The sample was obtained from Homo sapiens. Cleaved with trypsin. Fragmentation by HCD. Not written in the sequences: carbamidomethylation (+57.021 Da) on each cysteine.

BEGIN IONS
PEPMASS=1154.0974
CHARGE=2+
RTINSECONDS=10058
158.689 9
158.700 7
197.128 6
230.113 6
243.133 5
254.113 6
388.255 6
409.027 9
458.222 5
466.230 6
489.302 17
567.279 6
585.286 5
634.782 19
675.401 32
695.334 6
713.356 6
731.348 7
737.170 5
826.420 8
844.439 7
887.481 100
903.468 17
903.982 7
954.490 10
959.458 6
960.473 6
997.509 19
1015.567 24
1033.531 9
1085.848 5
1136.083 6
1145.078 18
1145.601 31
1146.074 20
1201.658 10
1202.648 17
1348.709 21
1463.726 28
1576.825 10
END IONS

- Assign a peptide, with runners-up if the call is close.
  - ELASTTQIDFWKPDSVTQIK, probability 0.99

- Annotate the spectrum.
  887.481 is y8+; 675.401 is y6+; 1145.601 is p-NH3++; 1463.726 is y12+; 1015.567 is y9+; 1348.709 is y11+; 997.509 is y17++; 1145.078 is p-H2O++; 489.302 is y4+; 903.468 is y15++; 1576.825 is y13+; 1201.658 is y10+; 826.420 is b8-H2O+; 731.348 is b7+; 844.439 is b8+; 230.113 is internal TQ; 388.255 is y3+; 713.356 is b7-H2O+; 959.458 is b9+; 960.473 is b17++; 585.286 is b6-H2O+; 458.222 is internal TQID; 243.133 is b2+

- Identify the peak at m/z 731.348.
  Assignment for m/z 731.348: b7+, i.e. the first 7 residues (ELASTTQ), charge 1+.

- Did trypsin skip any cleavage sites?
  No.

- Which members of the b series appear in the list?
  b2, b7, b8, b9 and b17.